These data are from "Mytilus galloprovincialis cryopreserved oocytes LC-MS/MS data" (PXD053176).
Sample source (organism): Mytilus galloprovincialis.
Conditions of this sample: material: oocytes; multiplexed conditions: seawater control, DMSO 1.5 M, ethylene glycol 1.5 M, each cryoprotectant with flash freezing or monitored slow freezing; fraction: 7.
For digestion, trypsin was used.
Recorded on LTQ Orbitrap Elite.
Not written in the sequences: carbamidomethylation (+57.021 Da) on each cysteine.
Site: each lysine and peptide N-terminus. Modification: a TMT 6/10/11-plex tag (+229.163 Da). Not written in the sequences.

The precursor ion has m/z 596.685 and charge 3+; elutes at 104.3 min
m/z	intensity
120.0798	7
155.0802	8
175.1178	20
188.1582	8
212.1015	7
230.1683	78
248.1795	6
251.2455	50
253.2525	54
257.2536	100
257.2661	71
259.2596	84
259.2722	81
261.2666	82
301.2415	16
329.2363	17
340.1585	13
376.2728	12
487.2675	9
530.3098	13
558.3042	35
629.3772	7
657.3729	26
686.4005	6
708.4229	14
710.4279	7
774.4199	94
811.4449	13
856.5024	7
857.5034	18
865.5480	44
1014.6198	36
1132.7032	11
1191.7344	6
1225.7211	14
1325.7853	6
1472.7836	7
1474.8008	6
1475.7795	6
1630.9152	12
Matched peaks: y6 at 774.4199 | tag ion at 230.1683 | b5 at 1014.6198 | y1 at 175.1178 | b1 at 329.2363 | a1 at 301.2415 | b7 at 1225.7211 | Imm-F at 120.0798
Rank 1: VVNKDPNQLFR
Match probability: 0.90
Mods: only the fixed ones
Bonds covered: 4 of 10
Protein match: Cadherin domain-containing protein (MGAL_10B071601, A0A8B6GW69)
Protein positions: 286-296
Protein's organism: Mytilus galloprovincialis